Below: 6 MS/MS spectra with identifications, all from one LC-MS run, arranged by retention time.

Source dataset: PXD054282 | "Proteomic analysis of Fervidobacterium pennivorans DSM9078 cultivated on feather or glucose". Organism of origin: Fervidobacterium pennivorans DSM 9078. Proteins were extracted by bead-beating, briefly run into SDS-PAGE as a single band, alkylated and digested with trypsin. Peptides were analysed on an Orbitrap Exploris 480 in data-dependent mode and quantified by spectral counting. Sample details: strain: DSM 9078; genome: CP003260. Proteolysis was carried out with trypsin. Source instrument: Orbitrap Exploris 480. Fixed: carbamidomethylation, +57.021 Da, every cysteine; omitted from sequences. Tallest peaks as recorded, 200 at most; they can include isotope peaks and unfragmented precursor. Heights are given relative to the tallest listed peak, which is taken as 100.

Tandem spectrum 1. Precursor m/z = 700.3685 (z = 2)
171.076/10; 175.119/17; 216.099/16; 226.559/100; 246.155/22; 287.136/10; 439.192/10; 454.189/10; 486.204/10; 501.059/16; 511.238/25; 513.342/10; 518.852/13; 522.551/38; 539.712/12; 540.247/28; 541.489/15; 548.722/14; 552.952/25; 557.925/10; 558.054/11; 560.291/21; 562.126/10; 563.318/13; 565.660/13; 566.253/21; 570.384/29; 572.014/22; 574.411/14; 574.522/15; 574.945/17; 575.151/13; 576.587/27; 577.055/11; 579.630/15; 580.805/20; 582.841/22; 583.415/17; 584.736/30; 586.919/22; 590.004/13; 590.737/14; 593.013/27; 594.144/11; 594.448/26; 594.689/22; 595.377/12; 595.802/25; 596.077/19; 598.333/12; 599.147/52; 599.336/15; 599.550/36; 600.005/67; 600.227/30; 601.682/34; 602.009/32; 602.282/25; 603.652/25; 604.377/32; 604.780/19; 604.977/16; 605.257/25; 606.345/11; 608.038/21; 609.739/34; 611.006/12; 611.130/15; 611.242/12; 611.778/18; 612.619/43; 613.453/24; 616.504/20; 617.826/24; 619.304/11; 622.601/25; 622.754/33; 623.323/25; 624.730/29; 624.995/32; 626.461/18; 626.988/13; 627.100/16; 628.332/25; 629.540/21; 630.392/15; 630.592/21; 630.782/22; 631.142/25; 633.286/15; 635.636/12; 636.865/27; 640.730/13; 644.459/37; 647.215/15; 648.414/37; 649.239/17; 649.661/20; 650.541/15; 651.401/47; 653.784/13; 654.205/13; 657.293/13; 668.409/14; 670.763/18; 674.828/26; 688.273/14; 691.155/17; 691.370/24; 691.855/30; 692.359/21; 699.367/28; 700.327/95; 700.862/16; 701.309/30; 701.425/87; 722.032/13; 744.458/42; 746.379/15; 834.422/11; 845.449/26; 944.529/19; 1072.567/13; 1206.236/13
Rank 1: QAQQVVKNEAER (confidence 0.90)
Calculated monoisotopic mass: 1398.7215 Da | Observed mass: 1398.722 Da | Residues whose order the peaks leave open: Q1-Q3, Q4-V5, K7-E11
Peak labels:
ion	m/z
precursor-NH3++	691.855
y7	845.449
precursor-H2O++	691.370
precursor-NH3++ isotope	692.359
y1	175.119
y6	746.379
y9	1072.567
b4-NH3	439.192
y2-NH3	287.136

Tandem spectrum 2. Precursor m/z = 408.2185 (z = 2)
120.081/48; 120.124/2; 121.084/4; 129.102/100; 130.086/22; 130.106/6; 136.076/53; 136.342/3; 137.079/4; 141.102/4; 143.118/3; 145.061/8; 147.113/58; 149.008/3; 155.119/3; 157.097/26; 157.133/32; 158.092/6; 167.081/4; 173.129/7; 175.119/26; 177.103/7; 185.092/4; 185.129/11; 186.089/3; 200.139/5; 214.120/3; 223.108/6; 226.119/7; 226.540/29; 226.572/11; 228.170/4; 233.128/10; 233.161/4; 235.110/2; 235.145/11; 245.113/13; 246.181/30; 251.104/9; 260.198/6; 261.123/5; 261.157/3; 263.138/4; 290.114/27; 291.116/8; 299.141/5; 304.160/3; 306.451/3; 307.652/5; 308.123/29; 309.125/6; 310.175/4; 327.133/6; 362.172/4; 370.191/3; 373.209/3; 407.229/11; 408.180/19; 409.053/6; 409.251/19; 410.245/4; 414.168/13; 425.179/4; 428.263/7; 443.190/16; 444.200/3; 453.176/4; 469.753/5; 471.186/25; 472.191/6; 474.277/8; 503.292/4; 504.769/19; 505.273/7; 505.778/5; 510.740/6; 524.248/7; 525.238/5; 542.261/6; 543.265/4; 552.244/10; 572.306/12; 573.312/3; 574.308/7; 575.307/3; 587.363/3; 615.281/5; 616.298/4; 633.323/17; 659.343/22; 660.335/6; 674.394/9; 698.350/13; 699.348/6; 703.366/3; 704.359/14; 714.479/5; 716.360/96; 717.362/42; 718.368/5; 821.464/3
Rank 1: VGSYYVK (confidence 0.95)
Calculated monoisotopic mass: 814.4225 Da | Observed mass: 814.422 Da | Residues whose order the peaks leave open: none
Peak labels:
ion	m/z
a2	129.102
y6	716.360
y1	147.113
Imm-Y	136.076
y6 isotope	717.362
y2	246.181
int. GSY	308.123
int. GSY-H2O	290.114
b2	157.097
int. GSYY	471.186
y1-NH3	130.086
y5	659.343
int. SYY	414.168
y6-H2O	698.350
y4	572.306
int. YV-CO	235.145
b5-H2O	552.244
int. SY	251.104
int. GS	145.061
int. GSY-H2O isotope	291.116
b3-H2O	226.119
int. GSY isotope	309.125
a2 isotope	130.106
int. SY-CO	223.108
int. GSYY isotope	472.191
y6-H2O isotope	699.348
int. YY	327.133
y6 2nd isotope	718.368
int. YY-CO	299.141
Imm-Y isotope	137.079
y2-H2O	228.170
int. YV	263.138
y4 isotope	573.312

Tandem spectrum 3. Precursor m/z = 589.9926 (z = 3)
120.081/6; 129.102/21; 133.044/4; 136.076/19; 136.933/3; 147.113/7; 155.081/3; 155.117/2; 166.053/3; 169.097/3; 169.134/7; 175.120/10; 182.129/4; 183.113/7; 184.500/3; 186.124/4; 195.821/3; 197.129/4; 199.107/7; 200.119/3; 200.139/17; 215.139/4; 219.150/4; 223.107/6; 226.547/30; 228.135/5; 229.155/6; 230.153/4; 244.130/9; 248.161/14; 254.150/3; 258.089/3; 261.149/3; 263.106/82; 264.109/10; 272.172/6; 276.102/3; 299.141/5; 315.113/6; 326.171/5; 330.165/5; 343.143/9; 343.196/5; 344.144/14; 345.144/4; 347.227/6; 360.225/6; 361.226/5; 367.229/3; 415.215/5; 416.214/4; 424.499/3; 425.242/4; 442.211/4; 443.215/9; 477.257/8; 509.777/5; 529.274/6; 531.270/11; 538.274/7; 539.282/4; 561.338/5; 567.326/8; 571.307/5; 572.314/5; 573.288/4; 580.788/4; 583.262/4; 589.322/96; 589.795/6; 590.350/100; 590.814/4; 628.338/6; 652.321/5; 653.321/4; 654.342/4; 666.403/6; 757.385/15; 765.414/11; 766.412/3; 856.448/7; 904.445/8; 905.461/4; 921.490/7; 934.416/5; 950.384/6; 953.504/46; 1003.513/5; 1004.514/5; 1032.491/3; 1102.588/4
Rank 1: NGKPAVVVVSYDKYTK (confidence 0.90)
Calculated monoisotopic mass: 1766.9567 Da | Observed mass: 1766.956 Da | Residues whose order the peaks leave open: N1-V6, S10-Y11, D12-Y14
Peak labels:
ion	m/z
y1-H2O	129.102
Imm-Y	136.076
y2	248.161
y7	904.445
b6	567.326
y1	147.113
b7	666.403
a3	272.172
y8	1003.513
y8 isotope	1004.514
y2-H2O	230.153
y9	1102.588
y5	654.342

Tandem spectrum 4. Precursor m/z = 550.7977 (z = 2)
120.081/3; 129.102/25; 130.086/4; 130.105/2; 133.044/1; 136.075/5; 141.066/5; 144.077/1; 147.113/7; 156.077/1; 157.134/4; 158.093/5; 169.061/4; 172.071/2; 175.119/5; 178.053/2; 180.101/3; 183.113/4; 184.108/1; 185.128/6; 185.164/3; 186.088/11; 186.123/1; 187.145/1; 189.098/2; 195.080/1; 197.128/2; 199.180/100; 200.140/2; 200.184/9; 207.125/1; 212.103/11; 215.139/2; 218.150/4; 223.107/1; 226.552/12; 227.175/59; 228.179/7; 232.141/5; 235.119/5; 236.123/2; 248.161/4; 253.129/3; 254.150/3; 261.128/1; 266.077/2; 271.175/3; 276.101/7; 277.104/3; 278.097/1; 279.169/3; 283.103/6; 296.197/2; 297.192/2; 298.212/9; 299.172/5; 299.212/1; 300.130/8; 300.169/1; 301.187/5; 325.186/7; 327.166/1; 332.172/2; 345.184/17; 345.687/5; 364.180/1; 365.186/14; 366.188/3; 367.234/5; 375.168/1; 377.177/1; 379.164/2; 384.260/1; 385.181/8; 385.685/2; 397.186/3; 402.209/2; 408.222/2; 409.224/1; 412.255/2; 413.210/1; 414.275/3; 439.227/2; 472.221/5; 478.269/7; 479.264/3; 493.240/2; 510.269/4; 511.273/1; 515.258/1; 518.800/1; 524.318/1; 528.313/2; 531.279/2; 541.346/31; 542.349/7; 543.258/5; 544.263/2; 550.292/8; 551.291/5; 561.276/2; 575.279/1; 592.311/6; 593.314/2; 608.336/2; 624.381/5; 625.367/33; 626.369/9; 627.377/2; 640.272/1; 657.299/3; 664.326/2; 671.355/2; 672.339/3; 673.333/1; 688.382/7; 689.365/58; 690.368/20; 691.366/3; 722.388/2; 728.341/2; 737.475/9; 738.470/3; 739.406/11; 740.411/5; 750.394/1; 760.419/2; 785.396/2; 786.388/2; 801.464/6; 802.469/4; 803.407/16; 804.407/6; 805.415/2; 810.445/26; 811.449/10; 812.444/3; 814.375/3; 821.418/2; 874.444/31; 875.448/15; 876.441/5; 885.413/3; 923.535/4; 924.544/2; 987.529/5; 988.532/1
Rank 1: NGQLM[Oxidation]PVIGR (confidence 0.90)
Calculated monoisotopic mass: 1099.5808 Da | Observed mass: 1099.581 Da | Residues whose order the peaks leave open: N1-G2, V7-I8
Peak labels:
ion	m/z
y5	541.346
b3	300.130
y5 isotope	542.349
y6	688.382
y7	801.464
b3-NH3	283.103
y2	232.141
y6-CH4SO	624.381
y1-NH3	158.093
y1	175.119
y7 isotope	802.469
b6	657.299
y5++	271.175
b2	172.071
y6-NH3	671.355
b6-NH3	640.272
precursor-CH4SO++	518.800
b4	413.210
y5-NH3	524.318
a2	144.077
Another precursor seems to contribute: LLANPNIM[Oxidation]AK, 2+, precursor 550.81. Ions: y1 147.113, y2 218.150, b2 227.175, b3 298.212, y3 365.186, b4 412.255, y4 478.269, y5 592.311, y6 689.365, y7 803.407, y8 874.444, y9 987.529

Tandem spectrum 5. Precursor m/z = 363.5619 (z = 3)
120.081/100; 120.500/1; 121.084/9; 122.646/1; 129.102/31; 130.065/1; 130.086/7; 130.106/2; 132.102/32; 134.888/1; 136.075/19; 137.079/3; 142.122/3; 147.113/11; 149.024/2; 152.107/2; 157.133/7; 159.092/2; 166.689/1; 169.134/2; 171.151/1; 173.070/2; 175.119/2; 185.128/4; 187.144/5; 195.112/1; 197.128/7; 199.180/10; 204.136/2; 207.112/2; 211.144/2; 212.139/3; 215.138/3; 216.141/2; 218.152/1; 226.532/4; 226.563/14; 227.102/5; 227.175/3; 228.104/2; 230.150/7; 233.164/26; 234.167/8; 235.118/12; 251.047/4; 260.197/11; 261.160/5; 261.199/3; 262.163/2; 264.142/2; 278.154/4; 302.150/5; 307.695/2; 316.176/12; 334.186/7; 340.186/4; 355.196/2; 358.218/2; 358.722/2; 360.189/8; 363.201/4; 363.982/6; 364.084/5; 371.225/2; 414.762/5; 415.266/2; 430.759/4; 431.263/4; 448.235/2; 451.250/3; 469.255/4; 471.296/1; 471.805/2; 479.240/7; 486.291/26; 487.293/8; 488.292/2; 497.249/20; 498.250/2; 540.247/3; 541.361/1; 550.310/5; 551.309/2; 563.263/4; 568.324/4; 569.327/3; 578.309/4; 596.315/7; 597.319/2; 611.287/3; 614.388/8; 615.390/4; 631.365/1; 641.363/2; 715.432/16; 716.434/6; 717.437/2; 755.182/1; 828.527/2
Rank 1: FLLTKPEIK (confidence 0.99)
Calculated monoisotopic mass: 1087.6641 Da | Observed mass: 1087.664 Da | Residues whose order the peaks leave open: P6-E7
Peak labels:
ion	m/z
Imm-F	120.081
y1-H2O	129.102
a2	233.164
y4	486.291
y6	715.432
y2	260.197
y1	147.113
int. LL-CO	199.180
Imm-F isotope	121.084
a2 isotope	234.167
y4 isotope	487.293
y5	614.388
int. LT-H2O	197.128
y1-NH3	130.086
int. TK	230.150
y6 isotope	716.434
int. PE	227.102
int. LT-CO	187.144
b2	261.160
y7++	414.762
int. PEI	340.186
y5 isotope	615.390
int. LL	227.175
int. LT	215.138
int. TK-H2O	212.139
y2 isotope	261.199
y7++ isotope	415.266
y6++	358.218
b2 isotope	262.163
y4 2nd isotope	488.292
y7	828.527
y6 2nd isotope	717.437
y5++	307.695
y6++ isotope	358.722
int. KPE	355.196
y1-H2O isotope	130.106
int. PE isotope	228.104
y3-H2O	371.225
y8++	471.296

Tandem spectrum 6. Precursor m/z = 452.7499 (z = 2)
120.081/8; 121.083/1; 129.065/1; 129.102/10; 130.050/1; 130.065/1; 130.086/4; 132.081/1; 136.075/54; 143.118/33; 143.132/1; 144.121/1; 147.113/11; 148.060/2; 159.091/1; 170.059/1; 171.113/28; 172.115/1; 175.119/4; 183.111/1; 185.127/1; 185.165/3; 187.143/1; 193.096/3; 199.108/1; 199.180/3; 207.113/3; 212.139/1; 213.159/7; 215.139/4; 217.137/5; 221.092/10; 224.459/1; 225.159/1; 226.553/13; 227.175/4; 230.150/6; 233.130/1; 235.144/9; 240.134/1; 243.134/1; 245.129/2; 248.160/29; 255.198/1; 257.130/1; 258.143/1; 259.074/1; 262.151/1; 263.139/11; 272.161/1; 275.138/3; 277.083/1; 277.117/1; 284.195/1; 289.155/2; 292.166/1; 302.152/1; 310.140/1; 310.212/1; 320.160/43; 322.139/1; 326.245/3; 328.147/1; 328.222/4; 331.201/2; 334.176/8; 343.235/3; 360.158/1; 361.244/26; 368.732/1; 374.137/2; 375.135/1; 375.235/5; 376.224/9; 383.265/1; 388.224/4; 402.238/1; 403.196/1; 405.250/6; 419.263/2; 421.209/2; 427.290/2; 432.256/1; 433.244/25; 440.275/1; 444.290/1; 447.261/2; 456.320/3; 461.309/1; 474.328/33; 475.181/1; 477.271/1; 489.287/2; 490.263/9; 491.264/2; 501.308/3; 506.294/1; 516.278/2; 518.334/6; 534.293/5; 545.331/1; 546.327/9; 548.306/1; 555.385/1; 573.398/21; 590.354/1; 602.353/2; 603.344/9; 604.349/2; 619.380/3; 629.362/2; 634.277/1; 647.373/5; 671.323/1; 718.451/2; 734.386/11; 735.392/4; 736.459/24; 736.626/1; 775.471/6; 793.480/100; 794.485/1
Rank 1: GIMIDISR (confidence 0.90)
Calculated monoisotopic mass: 903.4848 Da | Observed mass: 903.485 Da | Residues whose order the peaks leave open: G1-I2
Peak labels:
ion	m/z
a2	143.118
b2	171.113
y6	734.386
y4	490.263
y5	603.344
y3	375.235
y6 isotope	735.392
y1	175.119
y4 isotope	491.264
y5 isotope	604.349
b2 isotope	172.115
b3	302.152
a2 isotope	144.121
y2	262.151